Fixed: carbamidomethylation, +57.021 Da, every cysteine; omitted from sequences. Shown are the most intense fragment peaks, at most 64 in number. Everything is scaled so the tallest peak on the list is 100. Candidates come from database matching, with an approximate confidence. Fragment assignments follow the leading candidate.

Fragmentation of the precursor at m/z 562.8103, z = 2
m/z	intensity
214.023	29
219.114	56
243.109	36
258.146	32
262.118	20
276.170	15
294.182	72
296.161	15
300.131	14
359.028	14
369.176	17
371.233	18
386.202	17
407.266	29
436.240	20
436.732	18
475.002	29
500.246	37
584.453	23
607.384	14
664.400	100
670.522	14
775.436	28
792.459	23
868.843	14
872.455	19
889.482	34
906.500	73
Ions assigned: 294.182 (y2); 407.266 (y3); 607.384 (y4); 664.400 (y5); 792.459 (y6); 906.500 (y7); 219.114 (b2); 276.170 (y2-H2O); 775.436 (y6-NH3); 889.482 (y7-NH3); 243.109 (internal NQ); 258.146 (internal GK[Lactyl]); 262.118 (internal FN); 300.131 (internal NQG); 371.233 (internal GK[Lactyl]I); 386.202 (internal QGK[Lactyl]); 500.246 (internal NQGK[Lactyl])
Matches: {"AFNQGK[Lactyl]IFK": 0.75, "other": 0.25}

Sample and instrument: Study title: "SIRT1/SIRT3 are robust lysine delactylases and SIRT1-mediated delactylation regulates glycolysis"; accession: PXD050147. The sample analysed here came from Homo sapiens. Experimental condition: strain: HepG2; material: cells; health: hepatoblastoma; genotype: SIRT1 knockout; extract: lysine lactylation peptide enrichment (pan anti-Kla). Peptides were produced with trypsin as the protease. Mass spectrometer Q Exactive HF, fragmentation HCD.